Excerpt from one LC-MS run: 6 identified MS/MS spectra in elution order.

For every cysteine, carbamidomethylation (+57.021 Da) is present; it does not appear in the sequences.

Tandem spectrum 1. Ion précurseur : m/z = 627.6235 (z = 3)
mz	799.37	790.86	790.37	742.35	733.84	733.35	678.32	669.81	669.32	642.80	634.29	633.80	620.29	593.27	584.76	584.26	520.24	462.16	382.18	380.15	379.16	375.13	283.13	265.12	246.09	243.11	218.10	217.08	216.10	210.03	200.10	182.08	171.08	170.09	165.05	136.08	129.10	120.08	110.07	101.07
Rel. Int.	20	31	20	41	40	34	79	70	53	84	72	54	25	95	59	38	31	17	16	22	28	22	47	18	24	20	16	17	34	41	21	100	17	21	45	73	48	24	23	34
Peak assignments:
  101.07 a1
  110.07 immonium H
  120.08 b2-18^2
  136.08 immonium Y
  182.08 y1
  200.10 int. AQ
  216.10 int. NT
  243.11 int. QN
  265.12 y2-18
  283.13 y2
  379.16 y3-18
  380.15 y3-17
  382.18 b6-17^2
  520.24 b8-17^2
  584.26 b9-18^2
  584.76 b9-17^2
  593.27 b9^2
  633.80 b10-18^2
  634.29 b10-17^2
  642.80 b10^2
  669.32 b11-18^2
  669.81 b11-17^2
  678.32 b11^2
  733.35 b12-18^2
  733.84 b12-17^2
  742.35 b12^2
  790.37 b13-18^2
  790.86 b13-17^2
  799.37 b13^2
Peptide call: QKRHDDFEEVAQNTY with an M+1 precursor, 90%
Taxon: Homo sapiens; Observed mass: 1879.849 Da (M+1 peak); Residues whose order the peaks leave open: Q1-E9

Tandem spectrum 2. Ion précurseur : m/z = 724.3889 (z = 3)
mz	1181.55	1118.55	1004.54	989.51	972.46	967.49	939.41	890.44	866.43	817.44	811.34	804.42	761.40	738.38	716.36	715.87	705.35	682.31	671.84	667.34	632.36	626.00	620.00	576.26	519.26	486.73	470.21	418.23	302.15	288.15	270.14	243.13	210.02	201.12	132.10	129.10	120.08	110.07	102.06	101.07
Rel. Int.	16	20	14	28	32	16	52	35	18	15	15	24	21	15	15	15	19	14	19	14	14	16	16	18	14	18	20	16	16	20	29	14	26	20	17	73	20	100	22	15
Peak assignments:
  102.06 immonium E
  110.07 immonium H
  270.14 b3-18
  288.15 b3
  519.26 y4
  667.34 b6
  705.35 y6
  738.38 b7
  804.42 y7
  817.44 b17-18^2
  866.43 b9
  967.49 b10
  1004.54 y9
Peptide call: SSLLHEAGATKATVVSVSHIY with an M+1 precursor, 90%
Taxon: Homo sapiens; Observed mass: 2170.145 Da (M+1 peak); Residues whose order the peaks leave open: S1-L3, L4-E6, G8-A9, K11-A12, T13-V14, S16-V17, S18-Y21

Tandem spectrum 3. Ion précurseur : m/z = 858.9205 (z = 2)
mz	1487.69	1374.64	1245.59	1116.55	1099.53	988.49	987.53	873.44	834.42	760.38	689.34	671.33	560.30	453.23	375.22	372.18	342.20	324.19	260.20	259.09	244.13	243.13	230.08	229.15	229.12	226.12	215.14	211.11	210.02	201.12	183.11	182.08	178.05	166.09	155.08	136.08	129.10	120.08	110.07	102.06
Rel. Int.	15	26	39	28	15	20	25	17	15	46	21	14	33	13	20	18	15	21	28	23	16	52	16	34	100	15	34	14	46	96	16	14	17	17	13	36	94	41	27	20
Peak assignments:
  102.06 a1
  201.12 a2
  211.11 b2-18
  215.14 int. LE-28
  229.12 b2
  243.13 int. LE
  244.13 int. DK
  259.09 int. EE
  260.20 y2
  324.19 b3-18
  342.20 b3
  372.18 y7-17^2
  375.22 y3
  453.23 b4-18
  560.30 y5
  671.33 y6-18
  689.34 y6
  760.38 y7
  987.53 y9
  1099.53 y10-17
  1116.55 y10
  1245.59 y11
  1374.64 y12
Peptide call: EVLEEENLAENADKL with an M+1 precursor, 99%
Taxon: Homo sapiens; Observed mass: 1715.826 Da (M+1 peak); Residues whose order the peaks leave open: E1-V2, N7-L8, N11-A12, K14-L15

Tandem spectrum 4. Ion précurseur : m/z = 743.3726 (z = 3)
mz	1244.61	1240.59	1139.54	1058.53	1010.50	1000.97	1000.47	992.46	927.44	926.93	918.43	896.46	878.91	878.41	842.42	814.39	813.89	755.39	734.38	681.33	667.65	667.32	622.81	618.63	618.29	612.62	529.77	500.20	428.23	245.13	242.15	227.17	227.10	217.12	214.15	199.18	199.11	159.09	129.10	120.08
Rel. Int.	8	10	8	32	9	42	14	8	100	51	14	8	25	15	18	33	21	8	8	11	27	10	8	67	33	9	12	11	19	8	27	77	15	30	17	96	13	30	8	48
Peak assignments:
  120.08 immonium F
  199.18 a2
  227.17 b2
  500.20 int. PEGTD
  618.29 y17^3
  618.63 y17^3 13C
  667.32 y18^3
  667.65 y18^3 13C
  681.33 y6
  813.89 y15^2
  814.39 y15^2 13C
  878.41 y16^2
  878.91 y16^2 13C
  896.46 y8
  918.43 y17-17^2
  926.93 y17^2
  927.44 y17^2 13C
  1000.47 y18^2
  1000.97 y18^2 13C
  1010.50 y9
  1139.54 y10
  1240.59 y11
Peptide call: LIFPEGTDLTENSKSRSNAF with an M+2 precursor, 90%
Taxon: Homo sapiens; Observed mass: 2227.096 Da (M+2 peak); Residues whose order the peaks leave open: G6-L9, S13-K14, S15-F20

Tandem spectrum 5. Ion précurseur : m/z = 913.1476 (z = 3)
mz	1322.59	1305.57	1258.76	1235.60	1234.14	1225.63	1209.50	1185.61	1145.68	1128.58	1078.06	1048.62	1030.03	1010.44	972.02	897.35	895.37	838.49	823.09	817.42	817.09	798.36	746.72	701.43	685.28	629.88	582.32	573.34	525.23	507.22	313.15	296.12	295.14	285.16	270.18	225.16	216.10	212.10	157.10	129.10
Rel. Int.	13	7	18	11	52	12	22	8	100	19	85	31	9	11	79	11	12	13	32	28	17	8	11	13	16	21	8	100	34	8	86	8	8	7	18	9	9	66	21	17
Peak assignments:
  129.10 a2
  157.10 b2
  212.10 int. PN
  216.10 int. NT
  270.18 b3
  295.14 int. PNT-18
  313.15 int. PNT
  525.23 int. PNTPD
  573.34 y11^2
  582.32 b6
  629.88 y12^2
  701.43 y7
  823.09 y24^3
  838.49 y8
  972.02 y19^2
  1048.62 y10
  1078.06 y21^2
  1128.58 y22^2
  1145.68 y11
  1185.61 y23^2
  1225.63 y24-17^2
  1234.14 y24^2
  1258.76 y12
Peptide call: GVIPNTPDPASDAQDLPPLHRIGTAAL with an M+1 precursor, 90%
Taxon: Homo sapiens; Observed mass: 2736.421 Da (M+1 peak); Residues whose order the peaks leave open: G1-V2, P7-D8, P9-D15, P18-L19, R21-L27

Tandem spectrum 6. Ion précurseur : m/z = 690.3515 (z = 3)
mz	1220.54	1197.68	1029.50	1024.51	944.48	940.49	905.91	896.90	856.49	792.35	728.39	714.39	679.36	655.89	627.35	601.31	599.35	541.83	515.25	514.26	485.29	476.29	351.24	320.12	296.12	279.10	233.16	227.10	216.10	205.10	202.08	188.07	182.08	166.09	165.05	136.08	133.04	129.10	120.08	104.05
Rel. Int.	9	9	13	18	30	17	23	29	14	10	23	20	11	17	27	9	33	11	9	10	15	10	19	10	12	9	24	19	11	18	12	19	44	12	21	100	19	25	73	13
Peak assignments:
  133.04 immonium C(cam)
  136.08 immonium Y
  182.08 y1
  202.08 int. SN
  216.10 int. SQ
  279.10 y2-17
  296.12 y2
  476.29 b8-18^2
  485.29 b8^2
  514.26 b4
  541.83 b9^2
  599.35 b10^2
  627.35 b5
  655.89 b11^2
  728.39 b6
  856.49 b7
  1197.68 b10
Peptide call: RDELLTKIIDICSQSNY with an M+1 precursor, 98%
Taxon: Homo sapiens; Observed mass: 2068.033 Da (M+1 peak); Residues whose order the peaks leave open: R1-L4, C12-S15

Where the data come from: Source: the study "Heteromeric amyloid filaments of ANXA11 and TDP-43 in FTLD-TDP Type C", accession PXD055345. The sample was taken from Homo sapiens. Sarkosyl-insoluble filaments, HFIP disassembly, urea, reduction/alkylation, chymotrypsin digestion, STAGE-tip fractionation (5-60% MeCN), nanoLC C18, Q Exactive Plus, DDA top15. Experimental condition: material: prefrontal cortex, sarkosyl-insoluble filament extract; clinical group: FTLD-TDP type C; extract: sarkosyl-insoluble, chymotrypsin digest; fraction: 1. Cleaved with chymotrypsin. Spectra from Q Exactive Plus, fragmentation method HCD.